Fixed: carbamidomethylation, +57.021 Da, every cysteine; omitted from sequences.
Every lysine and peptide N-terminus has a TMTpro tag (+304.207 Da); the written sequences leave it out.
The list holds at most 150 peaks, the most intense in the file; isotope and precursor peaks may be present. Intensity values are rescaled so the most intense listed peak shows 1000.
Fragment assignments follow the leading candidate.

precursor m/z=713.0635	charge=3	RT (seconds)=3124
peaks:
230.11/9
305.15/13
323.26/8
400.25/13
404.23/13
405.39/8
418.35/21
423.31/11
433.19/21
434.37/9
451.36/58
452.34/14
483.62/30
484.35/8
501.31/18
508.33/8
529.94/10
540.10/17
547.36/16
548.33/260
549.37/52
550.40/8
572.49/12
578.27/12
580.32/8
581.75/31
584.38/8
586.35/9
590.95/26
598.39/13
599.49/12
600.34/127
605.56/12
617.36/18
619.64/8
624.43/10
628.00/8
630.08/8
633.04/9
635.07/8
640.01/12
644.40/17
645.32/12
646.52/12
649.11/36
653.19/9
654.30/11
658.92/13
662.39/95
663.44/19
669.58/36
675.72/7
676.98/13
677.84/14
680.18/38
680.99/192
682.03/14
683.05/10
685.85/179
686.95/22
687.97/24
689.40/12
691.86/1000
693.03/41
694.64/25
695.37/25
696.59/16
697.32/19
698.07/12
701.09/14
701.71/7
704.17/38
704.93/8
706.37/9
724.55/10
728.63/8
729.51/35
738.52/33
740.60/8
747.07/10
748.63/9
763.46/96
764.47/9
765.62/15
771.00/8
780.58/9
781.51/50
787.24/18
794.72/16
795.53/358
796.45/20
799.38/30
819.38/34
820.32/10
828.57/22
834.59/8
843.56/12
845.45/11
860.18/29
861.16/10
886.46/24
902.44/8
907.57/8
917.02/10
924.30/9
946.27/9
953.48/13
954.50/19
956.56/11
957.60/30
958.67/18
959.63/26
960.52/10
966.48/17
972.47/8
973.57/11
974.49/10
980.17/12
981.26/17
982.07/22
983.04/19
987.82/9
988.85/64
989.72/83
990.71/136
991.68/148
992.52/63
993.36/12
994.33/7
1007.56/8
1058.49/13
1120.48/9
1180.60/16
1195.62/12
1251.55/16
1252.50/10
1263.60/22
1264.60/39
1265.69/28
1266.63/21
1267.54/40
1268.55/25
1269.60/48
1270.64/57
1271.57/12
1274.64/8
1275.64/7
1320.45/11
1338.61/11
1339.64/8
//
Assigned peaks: b(1)+ (418.35) | y(1)-H2O+ (433.19) | y(1)+ (451.36) | y(1)+ 13C (452.34) | y(2)+ (548.33) | y(2)+ 13C (549.37) | b(8)-H2O++ (581.75) | b(8)++ (590.95) | y(3)+ (662.39) | y(3)+ 13C (663.44) | b(11)++ (738.52) | y(4)-H2O+ (781.51) | b(12)++ (795.53) | y(4)+ (799.38) | b(5)+ (819.38) | b(5)+ 13C (820.32) | y(5)+ (886.46) | y(6)+ (957.60) | y(6)+ 13C (958.67)
Matches:
1. LCAGIM(ox)ITASHNPK | confident
Calculated mass: 2136.1681 Da | Precursor mass error: +0.3 ppm | Explained intensity: 23% | Bonds covered: 8 of 13 | Protein: Phosphopentomutase (PGM2, Q96G03) | Order not fixed by the main ion series: C2-I5, M6-T8

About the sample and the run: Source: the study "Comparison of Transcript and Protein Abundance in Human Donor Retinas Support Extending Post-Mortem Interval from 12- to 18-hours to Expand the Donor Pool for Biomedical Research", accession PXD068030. The sample is from Homo sapiens. Recorded for this sample: material: retina (macular punch inferior to fovea); mixed in multiplex: post-mortem interval 12 h and 18 h, 7 donors; fraction: high pH fraction 32% acetonitrile. Proteins were subjected to digestion with trypsin. The fragmentation method was CID, and the measurements were made on Orbitrap Eclipse. Fragment tolerance: 0.5 m/z.